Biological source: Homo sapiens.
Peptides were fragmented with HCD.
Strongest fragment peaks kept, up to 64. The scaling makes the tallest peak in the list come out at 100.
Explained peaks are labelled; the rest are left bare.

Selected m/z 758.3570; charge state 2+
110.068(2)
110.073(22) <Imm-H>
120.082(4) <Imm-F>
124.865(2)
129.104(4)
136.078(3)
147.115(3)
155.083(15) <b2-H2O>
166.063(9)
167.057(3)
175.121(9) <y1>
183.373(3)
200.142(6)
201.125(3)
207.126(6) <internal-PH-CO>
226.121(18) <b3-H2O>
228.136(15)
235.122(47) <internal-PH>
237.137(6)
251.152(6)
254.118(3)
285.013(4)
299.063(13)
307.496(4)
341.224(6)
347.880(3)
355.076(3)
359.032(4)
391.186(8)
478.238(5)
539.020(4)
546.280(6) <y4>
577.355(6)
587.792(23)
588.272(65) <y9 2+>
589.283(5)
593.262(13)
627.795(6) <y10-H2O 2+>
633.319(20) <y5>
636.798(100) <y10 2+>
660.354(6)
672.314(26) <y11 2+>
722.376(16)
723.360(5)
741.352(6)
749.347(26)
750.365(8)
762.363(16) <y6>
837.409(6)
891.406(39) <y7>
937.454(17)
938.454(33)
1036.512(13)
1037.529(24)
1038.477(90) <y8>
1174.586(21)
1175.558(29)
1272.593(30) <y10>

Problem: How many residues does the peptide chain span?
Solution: It contains 13 residues.

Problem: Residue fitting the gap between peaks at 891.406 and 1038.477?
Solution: The difference is 147.071, which corresponds to phenylalanine (F), residue mass 147.068.

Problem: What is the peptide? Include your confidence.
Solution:
#1 ATAPHFEESWGQR (near certain)

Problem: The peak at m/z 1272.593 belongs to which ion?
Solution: At m/z 1272.593: y10, corresponding to the last 10 residues (PHFEESWGQR), charge 1+.

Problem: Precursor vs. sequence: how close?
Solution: The calculated m/z comes out at 758.3524, for an error of +6.1 ppm.

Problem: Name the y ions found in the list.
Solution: y1, y4, y5, y6, y7, y8, y9, y10 and y11.